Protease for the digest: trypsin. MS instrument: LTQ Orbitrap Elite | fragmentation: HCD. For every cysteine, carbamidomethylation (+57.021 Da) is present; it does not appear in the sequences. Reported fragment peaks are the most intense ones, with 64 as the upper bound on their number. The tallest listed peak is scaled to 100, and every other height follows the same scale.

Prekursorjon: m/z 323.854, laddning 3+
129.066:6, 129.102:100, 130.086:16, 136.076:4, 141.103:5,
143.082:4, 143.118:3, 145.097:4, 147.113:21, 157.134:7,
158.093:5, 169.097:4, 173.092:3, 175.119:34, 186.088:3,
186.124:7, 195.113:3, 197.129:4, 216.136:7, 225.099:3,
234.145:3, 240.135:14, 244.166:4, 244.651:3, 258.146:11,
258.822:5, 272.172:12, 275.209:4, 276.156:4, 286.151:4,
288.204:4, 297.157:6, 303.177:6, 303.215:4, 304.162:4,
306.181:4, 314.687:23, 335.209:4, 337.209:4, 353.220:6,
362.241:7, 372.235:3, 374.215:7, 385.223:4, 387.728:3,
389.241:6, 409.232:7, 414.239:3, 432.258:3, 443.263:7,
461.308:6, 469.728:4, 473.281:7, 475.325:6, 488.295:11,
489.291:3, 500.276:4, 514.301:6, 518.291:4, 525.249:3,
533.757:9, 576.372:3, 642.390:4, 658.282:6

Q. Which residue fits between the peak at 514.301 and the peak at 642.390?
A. The observed gap, 128.089, agrees with the residue mass of lysine (K), 128.095.

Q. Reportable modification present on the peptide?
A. No modifications to list.

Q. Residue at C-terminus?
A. K, that is, lysine.

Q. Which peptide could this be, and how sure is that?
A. AAGQKAPAQK 99%

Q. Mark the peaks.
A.
129.102  y1-H2O
130.086  y1-NH3
143.082  b2
147.113  y1
258.146  y2-NH3
304.162  b7-NH3^2
414.239  y8^2
443.263  y4
514.301  y5
642.390  y6

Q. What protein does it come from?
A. Large ribosomal subunit protein eL14 (Rpl14, Q9CR57), residues 175 to 184; it is shared, with other genes numbering 1.